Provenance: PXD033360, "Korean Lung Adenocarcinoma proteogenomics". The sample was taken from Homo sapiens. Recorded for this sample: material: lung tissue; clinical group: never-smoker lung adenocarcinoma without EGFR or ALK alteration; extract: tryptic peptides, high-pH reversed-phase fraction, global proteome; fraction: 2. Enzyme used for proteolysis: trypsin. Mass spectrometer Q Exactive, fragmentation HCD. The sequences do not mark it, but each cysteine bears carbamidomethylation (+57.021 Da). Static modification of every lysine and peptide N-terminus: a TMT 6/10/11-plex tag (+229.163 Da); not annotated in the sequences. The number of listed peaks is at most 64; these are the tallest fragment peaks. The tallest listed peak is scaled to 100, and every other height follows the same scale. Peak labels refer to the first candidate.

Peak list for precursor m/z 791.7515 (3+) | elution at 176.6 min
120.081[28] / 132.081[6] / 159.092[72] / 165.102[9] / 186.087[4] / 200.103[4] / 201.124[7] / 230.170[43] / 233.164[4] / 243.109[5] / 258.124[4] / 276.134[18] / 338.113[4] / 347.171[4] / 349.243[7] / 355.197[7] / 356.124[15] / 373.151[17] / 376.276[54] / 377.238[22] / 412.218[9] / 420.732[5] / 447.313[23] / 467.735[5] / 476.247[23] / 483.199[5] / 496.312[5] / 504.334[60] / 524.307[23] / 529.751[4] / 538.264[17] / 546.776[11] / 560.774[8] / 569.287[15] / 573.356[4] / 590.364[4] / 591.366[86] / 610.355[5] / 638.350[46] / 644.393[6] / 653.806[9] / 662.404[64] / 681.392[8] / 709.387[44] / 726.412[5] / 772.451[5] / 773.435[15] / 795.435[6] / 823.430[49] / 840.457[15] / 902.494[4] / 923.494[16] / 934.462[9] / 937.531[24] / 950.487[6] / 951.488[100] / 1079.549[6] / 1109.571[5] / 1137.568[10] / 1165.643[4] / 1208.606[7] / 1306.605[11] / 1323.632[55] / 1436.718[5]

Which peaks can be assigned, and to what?
376.276: y1, 447.313: y2, 504.334: y3, 591.366: y4, 662.404: y5, 937.531: y7, 1165.643: y9, 377.238: b1, 524.307: b2, 638.350: b3, 709.387: b4, 823.430: b5, 951.488: b6, 1137.568: b7, 1208.606: b8, 1323.632: b9, 1436.718: b10, 573.356: y4-H2O, 644.393: y5-H2O, 772.451: y6-H2O, 773.435: y6-NH3, 934.462: b6-NH3, 1306.605: b9-NH3, 349.243: a1, 496.312: a2, 610.355: a3, 681.392: a4, 795.435: a5, 923.494: a6, 1109.571: a7, 186.087: int. NA, 200.103: int. QA, 243.109: int. NQ, 258.124: int. WA, 276.134: int. FQ, 347.171: int. FQA, 373.151: int. WAD, 120.081: Imm-F, 159.092: Imm-W, 230.170: cleaved tag

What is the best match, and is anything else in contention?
{"FFNANQWADIFQASGAK": "99%"}

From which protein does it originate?
Plasma alpha-L-fucosidase (FUCA2, Q9BTY2), residues 111 to 127.